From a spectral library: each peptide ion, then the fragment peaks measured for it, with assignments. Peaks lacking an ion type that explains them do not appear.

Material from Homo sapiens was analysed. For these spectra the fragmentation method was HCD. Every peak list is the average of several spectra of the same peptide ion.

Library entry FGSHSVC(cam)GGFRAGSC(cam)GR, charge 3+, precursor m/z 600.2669
110.071	16	imm. H
112.087	2	imm. R-NH3
120.080	10	imm. F
133.043	4	imm. C(cam)
175.118	3	y1
197.103	2	int(SH-CO)
205.097	6	b2
225.098	8	int(SH)
401.192	9	a4
429.188	3	b4
503.226	24	y14^3
512.740	7	y10^2
516.221	3	b5
532.237	9	y15^3
536.222	5	y5
551.244	11	y16^3
551.578	13	y16^3 isotope
584.244	3	y11-NH3^2
592.755	19	y11^2
594.263	14	p-H2O^3
607.261	8	y6
642.289	34	y12^2
676.800	5	y13-H2O^2
685.805	100	y13^2
746.334	3	y7-NH3
754.335	15	y14^2
797.850	9	y15^2
826.361	9	y16^2
1007.444	4	y10-NH3
1167.475	3	y11-NH3
Confidence: 0.99